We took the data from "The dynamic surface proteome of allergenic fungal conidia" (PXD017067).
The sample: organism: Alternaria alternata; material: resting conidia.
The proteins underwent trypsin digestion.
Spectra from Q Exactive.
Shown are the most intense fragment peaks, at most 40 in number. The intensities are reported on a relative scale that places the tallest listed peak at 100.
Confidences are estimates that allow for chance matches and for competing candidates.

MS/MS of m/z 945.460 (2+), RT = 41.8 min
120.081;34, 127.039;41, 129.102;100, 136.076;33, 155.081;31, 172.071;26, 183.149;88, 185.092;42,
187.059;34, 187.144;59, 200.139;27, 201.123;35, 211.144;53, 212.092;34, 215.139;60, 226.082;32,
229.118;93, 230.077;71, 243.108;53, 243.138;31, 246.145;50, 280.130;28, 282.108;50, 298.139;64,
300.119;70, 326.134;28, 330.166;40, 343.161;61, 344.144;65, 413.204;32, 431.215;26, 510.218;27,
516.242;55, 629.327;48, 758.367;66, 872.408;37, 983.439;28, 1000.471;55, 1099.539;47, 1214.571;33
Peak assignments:
- y2, 246.145
- b5, 516.242
- b6, 629.327
- b7, 758.367
- b8, 872.408
- b9, 1000.471
- b10, 1099.539
- b11, 1214.571
- y2-NH3, 229.118
- y3-H2O, 343.161
- y3-NH3, 344.144
- b9-NH3, 983.439
- int. TDL, 330.166
- int. DTTL, 431.215
Candidate sequences:
* KNGTDLENQVDTTLDNL 99%
Chemical formula: C77H128N22O33
Explained intensity: 37%
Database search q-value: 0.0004
Protein: Transaldolase (AA0117_g5183, A0A177DIQ1)
Neutral mass: 1888.905 Da
Specificity: one end was not made by the enzyme